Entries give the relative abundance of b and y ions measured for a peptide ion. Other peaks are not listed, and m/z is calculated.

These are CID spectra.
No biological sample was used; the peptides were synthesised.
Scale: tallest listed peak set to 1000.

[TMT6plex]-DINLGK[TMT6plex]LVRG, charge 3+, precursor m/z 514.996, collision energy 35
232.140  20 <y2>
331.209  30 <y3>
345.197  270 <b1>
401.279  10 <y5++>
429.790  110 <y6++>
444.293  30 <y4>
458.281  80 <b2>
486.332  80 <y7++>
543.353  110 <y8++>
550.347  370 <b6++>
572.324  260 <b3>
599.895  1000 <y9++>
606.889  710 <b7++>
656.424  370 <b8++>
685.408  170 <b4>
742.430  30 <b5>
801.551  10 <y5>
858.572  30 <y6>
971.656  10 <y7>

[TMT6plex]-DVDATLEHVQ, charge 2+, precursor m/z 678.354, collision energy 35
246.145  20 <y2>
345.197  20 <b1>
383.204  50 <y3>
512.246  20 <y4>
555.785  1000 <b8++>
559.292  110 <b3>
605.319  630 <b9++>
625.330  10 <y5>
630.330  30 <b4>
731.377  40 <b5>
797.415  60 <y7>
844.461  60 <b6>
973.504  350 <b7>
1110.563  50 <b8>

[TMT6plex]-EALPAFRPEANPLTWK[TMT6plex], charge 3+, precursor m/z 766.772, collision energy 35
359.213  333 <b1>
376.276  333 <y1>
430.250  643 <b2>
437.273  24 <y5++>
494.295  119 <y6++>
507.800  381 <b7++>
543.334  976 <b3>
556.327  71 <b8++>
562.355  428 <y2>
620.848  619 <b9++>
640.387  48 <b4>
642.861  48 <y9++>
656.367  119 <b10++>
663.403  405 <y3>
711.424  214 <b5>
713.388  738 <b11++>
720.912  48 <y10++>
776.487  71 <y4>
794.446  48 <y11++>
818.456  262 <b13++>
829.964  48 <y12++>
858.492  143 <b6>
868.980  333 <b14++>
873.540  595 <y5>
878.491  976 <y13++>
935.033  452 <y14++>
962.020  95 <b15++>
970.551  1000 <y15++>
987.582  119 <y6>
1014.593  48 <b7>
1058.620  238 <y7>
1240.689  24 <b9>
1284.715  333 <y9>
1425.769  48 <b11>
1635.906  24 <b13>

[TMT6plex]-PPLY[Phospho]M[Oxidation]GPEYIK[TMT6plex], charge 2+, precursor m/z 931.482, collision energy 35
376.276  1000 <y1>
489.360  360 <y2>
537.360  160 <b3>
652.423  820 <y3>
768.375  40 <y10++>
780.389  320 <b4>
781.466  90 <y4>
878.518  500 <y5>
935.540  130 <y6>
984.446  280 <b6>
1081.499  30 <b7>
1082.575  130 <y7>
1210.542  530 <b8>
1325.605  90 <y8>
1373.605  300 <b9>
1438.689  30 <y9>
1486.689  620 <b10>
1535.742  170 <y10>

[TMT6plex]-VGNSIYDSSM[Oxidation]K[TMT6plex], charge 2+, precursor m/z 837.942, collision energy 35
329.239  70 <b1>
376.276  60 <y1>
386.260  30 <b2>
500.303  60 <b3>
523.311  20 <y2>
587.335  110 <b4>
588.294  20 <y8++>
610.343  20 <y3>
673.827  20 <y10++>
697.375  510 <y4>
700.419  160 <b5>
812.402  60 <y5>
863.482  60 <b6>
975.465  110 <y6>
978.509  1000 <b7>
1065.541  50 <b8>
1088.550  40 <y7>
1152.573  40 <b9>
1175.582  40 <y8>
1289.625  20 <y9>
1299.609  30 <b10>
1346.646  90 <y10>

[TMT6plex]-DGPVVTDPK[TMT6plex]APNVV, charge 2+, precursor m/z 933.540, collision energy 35
345.197  80 <b1>
402.219  40 <b2>
428.250  20 <y4>
499.287  30 <y5>
598.340  130 <b4>
684.408  120 <y11++>
697.408  160 <b5>
719.919  340 <b10++>
768.445  20 <b11++>
798.456  70 <b6>
825.467  140 <b12++>
856.545  20 <y6>
875.001  130 <b13++>
913.483  810 <b7>
953.598  1000 <y7>
1068.625  50 <y8>
1169.673  110 <y9>
1268.741  50 <y10>
1367.810  30 <y11>
1438.831  50 <b10>
1464.862  20 <y12>
1521.884  70 <y13>

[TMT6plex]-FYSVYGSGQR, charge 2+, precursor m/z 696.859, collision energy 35
252.630  20 <y5++>
303.178  10 <y2>
360.199  30 <y3>
377.239  500 <b1>
427.212  10 <y8++>
447.231  50 <y4>
504.252  230 <y5>
508.743  20 <y9++>
540.302  390 <b2>
627.334  510 <b3>
667.316  460 <y6>
726.402  680 <b4>
766.384  220 <y7>
853.416  640 <y8>
889.466  580 <b5>
946.487  310 <b6>
1016.480  1000 <y9>
1033.519  230 <b7>
1090.541  120 <b8>
1218.599  270 <b9>

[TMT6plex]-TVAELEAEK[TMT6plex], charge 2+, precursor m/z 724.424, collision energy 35
331.218  360 <b1>
376.276  610 <y1>
430.286  450 <b2>
501.323  380 <b3>
505.318  300 <y2>
576.355  1000 <y3>
630.366  940 <b4>
705.398  550 <y4>
743.450  450 <b5>
818.482  790 <y5>
872.493  870 <b6>
943.530  370 <b7>
947.525  470 <y6>
1018.562  860 <y7>
1072.572  610 <b8>
1117.630  520 <y8>

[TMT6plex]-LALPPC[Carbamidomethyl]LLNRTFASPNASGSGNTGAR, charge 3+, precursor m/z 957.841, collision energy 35
343.254  90 <b1>
414.291  180 <b2>
527.375  240 <b3>
624.428  10 <b4>
689.416  30 <b10++>
719.343  20 <y8>
739.939  10 <b11++>
806.375  30 <y9>
813.474  30 <b12++>
848.992  30 <b13++>
877.412  30 <y10>
882.922  10 <y18++>
892.508  60 <b14++>
939.464  20 <y19++>
941.035  10 <b15++>
991.455  10 <y11>
994.596  10 <b7>
998.056  20 <b16++>
1033.575  30 <b17++>
1077.091  10 <b18++>
1088.508  70 <y12>
1107.680  20 <b8>
1124.548  70 <y22++>
1149.117  20 <b20++>
1173.074  1000 <y23++>
1175.540  40 <y13>
1177.628  20 <b21++>
1221.723  30 <b9>
1229.616  180 <y24++>
1234.650  20 <b22++>
1246.577  20 <y14>
1265.135  310 <y25++>
1285.173  10 <b23++>
1313.684  10 <b24++>
1349.203  80 <b25++>
1393.646  20 <y15>
1494.693  30 <y16>

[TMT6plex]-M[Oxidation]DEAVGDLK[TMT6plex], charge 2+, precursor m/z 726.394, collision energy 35
331.208  10 <y4++>
376.276  90 <y1>
377.206  40 <b1>
489.360  1000 <y2>
492.233  120 <b2>
604.387  30 <y3>
621.275  80 <b3>
760.477  80 <y5>
791.381  90 <b5>
831.514  140 <y6>
848.402  20 <b6>
960.556  250 <y7>
963.429  500 <b7>
1075.583  70 <y8>
1076.513  60 <b8>